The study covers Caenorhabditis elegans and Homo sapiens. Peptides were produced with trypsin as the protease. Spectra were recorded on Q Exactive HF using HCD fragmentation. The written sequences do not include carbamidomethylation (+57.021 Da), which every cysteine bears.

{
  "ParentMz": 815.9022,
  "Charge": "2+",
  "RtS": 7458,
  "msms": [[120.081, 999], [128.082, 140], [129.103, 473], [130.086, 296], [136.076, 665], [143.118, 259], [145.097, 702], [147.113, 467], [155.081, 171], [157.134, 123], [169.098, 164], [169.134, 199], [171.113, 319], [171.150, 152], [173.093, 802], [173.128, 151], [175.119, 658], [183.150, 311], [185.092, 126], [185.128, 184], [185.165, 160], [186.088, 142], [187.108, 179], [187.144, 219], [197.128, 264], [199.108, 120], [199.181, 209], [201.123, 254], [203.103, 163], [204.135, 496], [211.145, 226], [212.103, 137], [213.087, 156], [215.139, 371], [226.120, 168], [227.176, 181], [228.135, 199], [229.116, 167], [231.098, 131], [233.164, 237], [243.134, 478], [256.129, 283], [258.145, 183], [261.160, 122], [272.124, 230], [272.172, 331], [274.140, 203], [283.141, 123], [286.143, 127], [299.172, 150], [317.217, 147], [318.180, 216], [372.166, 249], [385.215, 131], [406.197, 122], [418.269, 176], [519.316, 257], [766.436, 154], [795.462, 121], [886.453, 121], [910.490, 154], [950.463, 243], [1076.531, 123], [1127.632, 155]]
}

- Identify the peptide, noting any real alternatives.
  TATANDFDYLTTIGK (99%)

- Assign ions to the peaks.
  120.081 imm(F), 129.103 y1-H2O, 130.086 y1-NH3, 136.076 imm(Y), 145.097 a2, 147.113 y1, 155.081 b2-H2O, 173.093 b2, 187.108 y2-NH3, 204.135 y2, 256.129 b3-H2O, 274.140 b3, 317.217 y3, 418.269 y4, 519.316 y5, 795.462 y7, 910.490 y8

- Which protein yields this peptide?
  Serine/threonine-protein kinase sgk-1 (sgk-1, Q2PJ68, Caenorhabditis elegans), residues 129 to 143.

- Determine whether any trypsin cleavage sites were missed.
  No site was missed.

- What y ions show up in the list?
  y1, y2, y3, y4, y5, y7 and y8.

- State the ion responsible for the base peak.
  m/z 120.081: imm(F), the immonium ion of phenylalanine.